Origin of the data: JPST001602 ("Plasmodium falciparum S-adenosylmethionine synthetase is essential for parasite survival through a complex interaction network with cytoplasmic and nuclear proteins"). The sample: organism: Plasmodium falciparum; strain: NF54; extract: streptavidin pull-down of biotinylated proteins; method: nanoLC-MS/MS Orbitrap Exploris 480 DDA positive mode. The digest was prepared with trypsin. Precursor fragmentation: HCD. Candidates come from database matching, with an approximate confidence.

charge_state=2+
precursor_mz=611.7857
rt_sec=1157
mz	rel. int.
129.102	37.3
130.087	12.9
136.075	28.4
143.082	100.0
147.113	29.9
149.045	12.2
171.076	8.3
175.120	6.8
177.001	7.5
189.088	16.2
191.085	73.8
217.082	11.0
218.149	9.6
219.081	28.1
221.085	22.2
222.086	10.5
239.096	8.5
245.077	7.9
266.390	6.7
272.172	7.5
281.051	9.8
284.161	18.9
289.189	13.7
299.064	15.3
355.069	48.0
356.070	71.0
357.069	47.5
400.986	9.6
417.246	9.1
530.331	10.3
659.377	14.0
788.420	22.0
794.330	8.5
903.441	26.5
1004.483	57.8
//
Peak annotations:
* 147.113 = y1
* 218.149 = y2
* 289.189 = y3
* 417.246 = y4
* 530.331 = y5
* 659.377 = y6
* 788.420 = y7
* 903.441 = y8
* 1004.483 = y9
* 219.081 = b2
* 129.102 = y1-H2O
* 130.087 = y1-NH3
* 191.085 = a2
Hits:
#1 SMTDEELQAAK	99%
Molecular formula: C49H83N13O21S | Calculated mass: 1221.5547 Da | Explained intensity: 42% | Backbone bonds with an ion: 9 of 10 | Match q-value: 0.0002 | Precursor neutral mass: 1221.557 Da | Order not fixed by the main ion series: S1-M2